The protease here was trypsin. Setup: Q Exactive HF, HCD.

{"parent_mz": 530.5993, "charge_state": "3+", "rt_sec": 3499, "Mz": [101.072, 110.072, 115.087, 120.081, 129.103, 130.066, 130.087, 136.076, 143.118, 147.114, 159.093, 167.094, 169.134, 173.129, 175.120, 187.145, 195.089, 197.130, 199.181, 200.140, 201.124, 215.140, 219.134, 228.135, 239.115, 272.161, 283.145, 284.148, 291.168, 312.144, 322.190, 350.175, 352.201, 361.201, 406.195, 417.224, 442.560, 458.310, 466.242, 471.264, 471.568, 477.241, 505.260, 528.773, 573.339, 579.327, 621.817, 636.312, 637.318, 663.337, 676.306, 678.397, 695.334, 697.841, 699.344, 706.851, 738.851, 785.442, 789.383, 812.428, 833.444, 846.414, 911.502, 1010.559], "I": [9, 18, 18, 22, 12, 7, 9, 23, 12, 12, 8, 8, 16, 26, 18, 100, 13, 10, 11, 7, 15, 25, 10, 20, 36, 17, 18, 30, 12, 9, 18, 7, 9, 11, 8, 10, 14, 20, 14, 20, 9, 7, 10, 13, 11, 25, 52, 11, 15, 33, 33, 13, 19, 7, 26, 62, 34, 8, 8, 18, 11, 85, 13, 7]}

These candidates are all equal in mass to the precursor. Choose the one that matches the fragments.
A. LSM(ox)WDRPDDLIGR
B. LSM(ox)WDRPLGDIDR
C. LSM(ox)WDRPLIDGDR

It's A: LSM(ox)WDRPDDLIGR. Number of matched b and y ions: 9 for A, 7 for B and 7 for C.

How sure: 0.99
Assigned peaks:
* 175.120 = y(1)
* 458.310 = y(4)
* 573.339 = y(5)
* 471.264 = y(8)^2
* 528.773 = y(9)^2
* 621.817 = y(10)^2
* 695.334 = y(11)^2
* 738.851 = y(12)^2
* 201.124 = b(2)
* 663.337 = y(11)-CH4SO^2
* 706.851 = y(12)-CH4SO^2
* 173.129 = a(2)
* 159.093 = imm W